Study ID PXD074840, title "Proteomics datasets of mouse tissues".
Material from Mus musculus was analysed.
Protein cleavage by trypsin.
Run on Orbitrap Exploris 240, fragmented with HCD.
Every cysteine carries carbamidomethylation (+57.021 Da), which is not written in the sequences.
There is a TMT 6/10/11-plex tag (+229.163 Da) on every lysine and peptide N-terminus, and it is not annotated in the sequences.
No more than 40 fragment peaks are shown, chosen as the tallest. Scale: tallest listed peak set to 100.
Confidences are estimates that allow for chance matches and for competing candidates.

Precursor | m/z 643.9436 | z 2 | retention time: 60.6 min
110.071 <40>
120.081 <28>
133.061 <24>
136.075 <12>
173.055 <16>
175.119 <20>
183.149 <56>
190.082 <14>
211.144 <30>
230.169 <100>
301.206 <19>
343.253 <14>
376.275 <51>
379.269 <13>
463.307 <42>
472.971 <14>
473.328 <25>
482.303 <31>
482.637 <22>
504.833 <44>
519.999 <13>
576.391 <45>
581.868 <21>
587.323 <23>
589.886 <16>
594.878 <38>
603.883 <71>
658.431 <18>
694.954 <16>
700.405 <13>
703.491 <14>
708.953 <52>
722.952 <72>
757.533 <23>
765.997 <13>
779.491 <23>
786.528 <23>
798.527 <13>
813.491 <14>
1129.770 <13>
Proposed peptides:
- ALGITLIK, probability 85%
- something else, probability 15%
Modified residues: only the fixed ones; Molecular formula: C55[13C]8H113N11[15N]2O14; Theoretical neutral mass: 1285.8739 Da; Intensity explained: 17%; Backbone bonds with an ion: 4 of 7; From protein: Glycerol-3-phosphate dehydrogenase 1-like protein (Gpd1l, Q3ULJ0); Residues: 115-122; Order taken from the database: L2-I4, T5-L6
Annotated peaks: 376.28 -> y1 | 703.49 -> y4 | 301.21 -> b1 | 798.53 -> b6 | 230.17 -> cleaved tag